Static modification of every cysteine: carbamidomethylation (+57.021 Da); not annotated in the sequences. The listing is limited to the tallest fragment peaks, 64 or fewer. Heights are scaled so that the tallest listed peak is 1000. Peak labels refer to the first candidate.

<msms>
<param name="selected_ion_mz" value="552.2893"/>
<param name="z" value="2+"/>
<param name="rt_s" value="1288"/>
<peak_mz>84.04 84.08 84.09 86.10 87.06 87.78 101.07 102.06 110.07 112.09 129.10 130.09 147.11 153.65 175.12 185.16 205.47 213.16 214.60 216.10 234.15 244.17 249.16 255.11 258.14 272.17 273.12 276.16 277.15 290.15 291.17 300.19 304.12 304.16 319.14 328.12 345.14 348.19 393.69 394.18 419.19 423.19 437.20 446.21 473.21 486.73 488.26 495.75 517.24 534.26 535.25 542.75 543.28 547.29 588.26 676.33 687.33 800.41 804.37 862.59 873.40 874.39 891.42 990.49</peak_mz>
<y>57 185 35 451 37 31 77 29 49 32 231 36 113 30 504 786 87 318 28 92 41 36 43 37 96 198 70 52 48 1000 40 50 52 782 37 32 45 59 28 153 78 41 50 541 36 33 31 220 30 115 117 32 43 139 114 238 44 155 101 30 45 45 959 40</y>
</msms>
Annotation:
175.12 y1
304.16 y2
419.19 y3
547.29 y4
676.33 y5
804.37 y6
891.42 y7
446.21 y7++
990.49 y8
495.75 y8++
213.16 b2
300.19 b3
800.41 b7
393.69 y6-H2O++
394.18 y6-NH3++
873.40 y7-H2O
874.39 y7-NH3
437.20 y7-H2O++
486.73 y8-H2O++
185.16 a2
543.28 precursor-H2O++
216.10 int(SQ)
258.14 int(EK)
345.14 int(SQE)
84.04 immonium E-H2O
84.08 immonium K-NH3
86.10 immonium L/I
101.07 immonium Q
102.06 immonium E
112.09 immonium R-NH3
Candidates:
1. LVSQEKDER (99%)
Mods: none
Elemental formula: C45H78N14O18
Matched intensity: 68%
Bond coverage: 8 of 8
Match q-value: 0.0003
Source protein: Unconventional myosin-IXb (MYO9B, Q13459)
Observed mass: 1102.564 Da
Order taken from the database: none

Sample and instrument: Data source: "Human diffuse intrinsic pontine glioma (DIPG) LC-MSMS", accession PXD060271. Material from Homo sapiens was analysed. The protease here was trypsin. MS2 spectra: HCD, acquired on Q Exactive HF.